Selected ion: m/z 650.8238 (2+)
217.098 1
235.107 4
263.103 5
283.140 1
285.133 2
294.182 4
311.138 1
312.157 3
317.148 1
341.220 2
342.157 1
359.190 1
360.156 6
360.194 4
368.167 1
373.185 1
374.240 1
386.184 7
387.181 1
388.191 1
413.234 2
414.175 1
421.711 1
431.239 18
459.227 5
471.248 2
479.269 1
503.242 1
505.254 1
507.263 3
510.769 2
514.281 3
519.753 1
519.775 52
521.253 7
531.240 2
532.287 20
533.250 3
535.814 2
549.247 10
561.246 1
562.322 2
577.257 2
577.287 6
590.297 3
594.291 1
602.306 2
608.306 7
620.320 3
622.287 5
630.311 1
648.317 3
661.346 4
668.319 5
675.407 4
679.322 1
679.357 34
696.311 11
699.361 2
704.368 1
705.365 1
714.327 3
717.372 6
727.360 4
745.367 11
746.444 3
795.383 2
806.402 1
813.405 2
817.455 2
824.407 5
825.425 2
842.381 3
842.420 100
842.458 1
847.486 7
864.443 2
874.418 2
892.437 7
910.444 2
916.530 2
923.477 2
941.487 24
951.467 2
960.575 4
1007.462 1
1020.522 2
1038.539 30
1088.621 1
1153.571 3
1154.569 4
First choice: FDPVYFTHFK 99%
Theoretical neutral mass: 1299.6288 Da; Matched intensity: 75%; Neutral mass: 1299.633 Da; Stretches of unproven order: F9-K10
Marked peaks: 842.42 -> y6, 519.78 -> y8^2, 679.36 -> y5, 1038.54 -> y8, 941.49 -> y7, 532.29 -> y4, 431.24 -> y3, 745.37 -> PVYFTH internal, 549.25 -> YFTH internal, 386.18 -> FTH internal, 608.31 -> PVYFT internal, 360.16 -> b3, 577.29 -> y9^2, 263.10 -> b2, 622.29 -> b5, 824.41 -> y6-H2O, 459.23 -> b4, 235.11 -> a2, 661.35 -> y5-H2O, 1154.57 -> y9+i, 360.19 -> PVY internal, 294.18 -> y2, 1153.57 -> y9, 507.26 -> PVYF internal, 312.16 -> DPV internal, 533.25 -> FTHF internal, 514.28 -> y4-H2O, 510.77 -> y8-H2O^2, 923.48 -> y7-H2O, 471.25 -> y7^2, 1020.52 -> y8-H2O, 285.13 -> HF internal, 311.14 -> YF internal, 421.71 -> y6^2, 1007.46 -> b8, 594.29 -> a5

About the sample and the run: Biological source: Adineta vaga. The proteins were cleaved with trypsin. Recorded on timsTOF Pro.